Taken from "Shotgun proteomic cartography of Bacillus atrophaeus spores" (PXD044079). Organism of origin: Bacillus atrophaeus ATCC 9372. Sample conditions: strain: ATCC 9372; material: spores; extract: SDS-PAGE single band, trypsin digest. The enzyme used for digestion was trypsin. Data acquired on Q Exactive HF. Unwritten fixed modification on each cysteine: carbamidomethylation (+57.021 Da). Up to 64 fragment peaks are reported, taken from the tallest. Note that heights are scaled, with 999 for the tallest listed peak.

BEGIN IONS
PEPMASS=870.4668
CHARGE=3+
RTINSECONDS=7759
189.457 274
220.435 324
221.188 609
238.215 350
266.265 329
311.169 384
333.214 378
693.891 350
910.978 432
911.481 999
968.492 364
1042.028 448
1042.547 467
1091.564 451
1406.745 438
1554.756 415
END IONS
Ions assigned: b(4)-18 311.169, y(3) 333.214, y(16)^2 910.978, y(17)^2 968.492, y(18)^2 1042.028, y(19)^2 1091.564, y(12) 1406.745
Suggested sequence: AGLSVVFDGPIFNEFVVKLEDSVK (confidence 90%)
Elemental formula: C122H189N27O36
Calculated mass: 2608.3789 Da
Matched intensity: 41%
Cleavages seen: 6 of 23
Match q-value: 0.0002
Protein match: Probable glycine dehydrogenase (decarboxylating) subunit 1 (gcvPA, A0ABN3ZAU8)
Position in protein: 372-395